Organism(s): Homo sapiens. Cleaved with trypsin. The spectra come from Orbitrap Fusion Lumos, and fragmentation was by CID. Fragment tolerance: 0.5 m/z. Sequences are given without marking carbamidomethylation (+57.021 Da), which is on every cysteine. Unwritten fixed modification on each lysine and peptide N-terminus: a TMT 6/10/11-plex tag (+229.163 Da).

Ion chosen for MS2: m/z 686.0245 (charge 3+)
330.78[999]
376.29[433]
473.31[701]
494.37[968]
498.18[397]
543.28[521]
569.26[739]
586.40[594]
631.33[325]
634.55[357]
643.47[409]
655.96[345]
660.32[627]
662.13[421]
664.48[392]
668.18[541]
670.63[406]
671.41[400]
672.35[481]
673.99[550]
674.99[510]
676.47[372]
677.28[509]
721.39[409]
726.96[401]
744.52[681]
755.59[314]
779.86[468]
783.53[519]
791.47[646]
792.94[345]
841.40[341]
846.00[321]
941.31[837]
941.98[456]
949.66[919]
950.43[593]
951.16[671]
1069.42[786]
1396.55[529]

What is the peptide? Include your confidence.
TSELMYDVLDESLRR
Confidence: 99%

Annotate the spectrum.
494.37: y8++
755.59: y12++
1069.42: b7
941.31: b14++
330.78: y5++ or b4++
660.32: y5 or b4
1396.55: y11 or b10

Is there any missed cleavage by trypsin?
The peptide has 1, after R14.